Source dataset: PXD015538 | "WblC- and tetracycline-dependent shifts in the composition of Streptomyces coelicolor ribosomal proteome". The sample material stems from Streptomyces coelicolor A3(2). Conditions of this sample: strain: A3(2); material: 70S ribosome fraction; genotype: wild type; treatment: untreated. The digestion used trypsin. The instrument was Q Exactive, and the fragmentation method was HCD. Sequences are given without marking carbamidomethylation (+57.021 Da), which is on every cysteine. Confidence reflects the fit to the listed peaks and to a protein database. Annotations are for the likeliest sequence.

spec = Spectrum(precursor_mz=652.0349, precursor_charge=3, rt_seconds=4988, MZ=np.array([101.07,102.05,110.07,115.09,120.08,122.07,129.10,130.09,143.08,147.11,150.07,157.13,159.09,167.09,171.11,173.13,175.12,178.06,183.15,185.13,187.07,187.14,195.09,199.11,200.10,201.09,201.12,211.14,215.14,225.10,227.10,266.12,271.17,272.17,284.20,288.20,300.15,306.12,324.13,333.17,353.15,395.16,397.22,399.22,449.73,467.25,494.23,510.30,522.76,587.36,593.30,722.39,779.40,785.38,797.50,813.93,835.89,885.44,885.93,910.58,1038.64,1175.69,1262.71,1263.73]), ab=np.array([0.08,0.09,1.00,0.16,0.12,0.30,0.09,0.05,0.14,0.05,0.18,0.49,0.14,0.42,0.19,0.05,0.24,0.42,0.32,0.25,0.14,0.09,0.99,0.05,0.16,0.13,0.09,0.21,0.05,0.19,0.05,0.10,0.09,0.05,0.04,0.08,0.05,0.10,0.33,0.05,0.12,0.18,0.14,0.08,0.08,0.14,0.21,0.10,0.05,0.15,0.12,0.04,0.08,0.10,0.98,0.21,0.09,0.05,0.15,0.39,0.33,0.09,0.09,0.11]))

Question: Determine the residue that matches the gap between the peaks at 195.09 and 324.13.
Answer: Between the peaks lies a gap of 129.04, matching glutamate (E), for which the residue mass is 129.04.

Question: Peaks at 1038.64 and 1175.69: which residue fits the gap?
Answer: The gap equals 137.05 and corresponds to histidine (H), which has a residue mass of 137.06.

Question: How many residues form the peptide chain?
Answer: It has 17 residues.

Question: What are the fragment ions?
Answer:
y1 +R 175.12
y2 +L 288.20
y4 +WI 587.36
y6 +PI 797.50
y7 +L 910.58
y8 +Q 1038.64
y9 +H 1175.69
b2 +GH 195.09
b3 +E 324.13
b4 +A 395.16
b5 +V 494.23
b6 +V 593.30
b8 +VS 779.40
b10^2 +HQ 522.76
y2-17 271.17
b3-18 306.12
b9-18^2 449.73
a2 167.09
int AV 171.11
int LP-28 183.15
int EA 201.09
int LP 211.14
int SH 225.10
int HQ 266.12
int EAV 300.15
int SHQ 353.15
int PIW 397.22
int EAVV 399.22
int LPIW 510.30
imm(Q) 101.07
imm(E) 102.05
imm(H) 110.07
imm(W) 159.09

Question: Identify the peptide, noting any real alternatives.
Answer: GHEAVVVSHQLPIWILR, 0.99

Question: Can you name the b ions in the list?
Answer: b2, b3, b4, b5, b6, b8 and b10.

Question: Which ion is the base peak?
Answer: The peak at m/z 110.07 comes from imm(H), that is, the immonium ion of histidine.